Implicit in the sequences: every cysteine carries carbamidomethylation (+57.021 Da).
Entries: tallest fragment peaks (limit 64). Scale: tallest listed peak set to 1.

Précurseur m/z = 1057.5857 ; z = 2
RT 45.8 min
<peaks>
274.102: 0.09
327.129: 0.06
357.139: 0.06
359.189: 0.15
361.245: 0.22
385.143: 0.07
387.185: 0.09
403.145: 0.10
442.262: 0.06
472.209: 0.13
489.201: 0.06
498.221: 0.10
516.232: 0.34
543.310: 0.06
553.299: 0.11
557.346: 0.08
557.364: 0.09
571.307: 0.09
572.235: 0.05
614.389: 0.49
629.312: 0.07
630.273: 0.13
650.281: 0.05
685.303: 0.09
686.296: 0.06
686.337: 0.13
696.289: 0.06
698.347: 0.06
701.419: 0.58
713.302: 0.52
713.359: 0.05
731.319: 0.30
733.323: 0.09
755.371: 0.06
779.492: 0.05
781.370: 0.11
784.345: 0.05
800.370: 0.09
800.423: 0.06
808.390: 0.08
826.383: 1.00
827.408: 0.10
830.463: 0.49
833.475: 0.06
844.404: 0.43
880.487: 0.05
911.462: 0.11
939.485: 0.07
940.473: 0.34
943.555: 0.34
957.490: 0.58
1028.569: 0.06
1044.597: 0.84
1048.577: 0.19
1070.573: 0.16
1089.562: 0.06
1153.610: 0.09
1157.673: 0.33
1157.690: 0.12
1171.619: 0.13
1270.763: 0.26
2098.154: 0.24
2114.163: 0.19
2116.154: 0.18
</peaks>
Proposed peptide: SADLENTLILTLESGPVTIK (prob. 99%)
Theoretical neutral mass: 2113.1518 Da
Intensity explained: 64%
Protein's organism: Caulobacter vibrioides
Order not shown by the fragments: S1-D3, P16-V17, T18-K20
Annotation:
<peaks>
274.102: 0.09 [b3]
327.129: 0.06 [unknown]
357.139: 0.06 [unknown]
359.189: 0.15 [unknown]
361.245: 0.22 [y3]
385.143: 0.07 [unknown]
387.185: 0.09 [b4]
403.145: 0.10 [unknown]
442.262: 0.06 [unknown]
472.209: 0.13 [unknown]
489.201: 0.06 [unknown]
498.221: 0.10 [b5-18]
516.232: 0.34 [b5]
543.310: 0.06 [unknown]
553.299: 0.11 [unknown]
557.346: 0.08 [unknown]
557.364: 0.09 [y5]
571.307: 0.09 [unknown]
572.235: 0.05 [unknown]
614.389: 0.49 [y6]
629.312: 0.07 [unknown]
630.273: 0.13 [b6]
650.281: 0.05 [unknown]
685.303: 0.09 [unknown]
686.296: 0.06 [unknown]
686.337: 0.13 [unknown]
696.289: 0.06 [unknown]
698.347: 0.06 [unknown]
701.419: 0.58 [y7]
713.302: 0.52 [b7-18]
713.359: 0.05 [unknown]
731.319: 0.30 [b7]
733.323: 0.09 [unknown]
755.371: 0.06 [unknown]
779.492: 0.05 [unknown]
781.370: 0.11 [unknown]
784.345: 0.05 [unknown]
800.370: 0.09 [unknown]
800.423: 0.06 [unknown]
808.390: 0.08 [unknown]
826.383: 1.00 [unknown]
827.408: 0.10 [unknown]
830.463: 0.49 [y8]
833.475: 0.06 [unknown]
844.404: 0.43 [b8]
880.487: 0.05 [unknown]
911.462: 0.11 [unknown]
939.485: 0.07 [b9-18]
940.473: 0.34 [b9-17]
943.555: 0.34 [y9]
957.490: 0.58 [b9]
1028.569: 0.06 [unknown]
1044.597: 0.84 [y10]
1048.577: 0.19 [prec-18(2+)]
1070.573: 0.16 [b10]
1089.562: 0.06 [unknown]
1153.610: 0.09 [b11-18]
1157.673: 0.33 [y11]
1157.690: 0.12 [unknown]
1171.619: 0.13 [b11]
1270.763: 0.26 [y12]
2098.154: 0.24 [unknown]
2114.163: 0.19 [prec]
2116.154: 0.18 [unknown]
</peaks>

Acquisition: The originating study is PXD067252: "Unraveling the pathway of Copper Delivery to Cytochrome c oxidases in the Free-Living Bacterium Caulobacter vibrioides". The sample is from Caulobacter vibrioides NA1000. Sample conditions: strain: NA1000; material: whole cells. Digestion was done with trypsin. The spectra were recorded on timsTOF Pro.